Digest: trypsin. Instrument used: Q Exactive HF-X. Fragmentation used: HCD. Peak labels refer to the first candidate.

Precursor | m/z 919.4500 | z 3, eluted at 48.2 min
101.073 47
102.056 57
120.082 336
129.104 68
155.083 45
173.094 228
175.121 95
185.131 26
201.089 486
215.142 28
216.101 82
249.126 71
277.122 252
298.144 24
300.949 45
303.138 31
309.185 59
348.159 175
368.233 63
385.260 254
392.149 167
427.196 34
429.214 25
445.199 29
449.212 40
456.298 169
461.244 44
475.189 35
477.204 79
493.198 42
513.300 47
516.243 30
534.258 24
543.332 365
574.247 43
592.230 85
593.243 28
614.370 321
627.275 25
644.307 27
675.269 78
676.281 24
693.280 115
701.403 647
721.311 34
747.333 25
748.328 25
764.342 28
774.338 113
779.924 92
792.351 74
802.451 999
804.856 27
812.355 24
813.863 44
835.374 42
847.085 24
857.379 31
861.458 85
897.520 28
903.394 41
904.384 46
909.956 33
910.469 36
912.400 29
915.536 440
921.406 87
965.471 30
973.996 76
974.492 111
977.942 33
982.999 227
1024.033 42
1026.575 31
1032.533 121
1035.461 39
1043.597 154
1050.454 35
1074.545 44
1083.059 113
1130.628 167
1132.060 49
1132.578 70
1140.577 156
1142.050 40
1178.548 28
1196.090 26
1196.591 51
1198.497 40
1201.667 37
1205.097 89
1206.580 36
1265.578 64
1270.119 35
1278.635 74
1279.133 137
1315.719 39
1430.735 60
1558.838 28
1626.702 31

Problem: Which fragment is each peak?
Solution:
ion	m/z
y(1) +R	175.121
y(3) +PI	385.260
y(4) +A	456.298
y(5) +S	543.332
y(6) +A	614.370
y(7) +S	701.403
y(8) +T	802.451
y(9) +L	915.536
y(10) +Q	1043.597
y(11) +S	1130.628
y(12) +A	1201.667
y(13) +N	1315.719
y(14) +D	1430.735
y(15) +K	1558.838
y(15)^2	779.924
y(16)^2 +Y	861.458
y(18)^2 +EN	982.999
y(19)^2 +V	1032.533
y(20)^2 +T	1083.059
y(21)^2 +D	1140.577
y(22)^2 +E	1205.097
y(23)^2 +F	1278.635
b(2) +AE	201.089
b(3) +F	348.159
b(4) +E	477.204
b(5) +D	592.230
b(6) +T	693.280
b(7) +V	792.351
b(10) +ENY	1198.497
b(14)	1626.702
b(14)^2	813.863
b(15)^2 +S	857.379
b(16)^2 +Q	921.406
b(17)^2 +L	977.942
y(3)-NH3	368.233
y(9)-H2O	897.520
y(10)-NH3	1026.575
y(10)-H2O^2	513.300
y(17)-NH3^2	909.956
y(18)-H2O^2	973.996
y(18)-NH3^2	974.492
y(20)-NH3^2	1074.545
y(21)-NH3^2	1132.060
y(22)-H2O^2	1196.090
y(22)-NH3^2	1196.591
y(23)-NH3^2	1270.119
b(6)-H2O	675.269
b(7)-H2O	774.338
b(14)-H2O^2	804.856
b(16)-H2O^2	912.400
a(2)	173.094
LT internal	215.142
SQ internal	216.101
EF-CO internal	249.126
EF internal	277.122
FED internal	392.149
KDNA internal	429.214
EDTV internal	445.199
FEDT internal	493.198
Imm-Q	101.073
Imm-E	102.056
Imm-F	120.082
y(23)^2 M+1	1279.133

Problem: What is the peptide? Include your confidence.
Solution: AEFEDTVENYKDNASQLTSASAPIR (prob. 99%)

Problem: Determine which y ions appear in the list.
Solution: y1, y3, y4, y5, y6, y7, y8, y9, y10, y11, y12, y13, y14, y15, y16, y18, y19, y20, y21, y22 and y23.

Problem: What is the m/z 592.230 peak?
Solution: For m/z 592.230, the assignment is b(5): the first 5 residues (AEFED), charge 1+.

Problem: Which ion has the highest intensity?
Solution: m/z 802.451: y(8), the last 8 residues (TSASAPIR), charge 1+.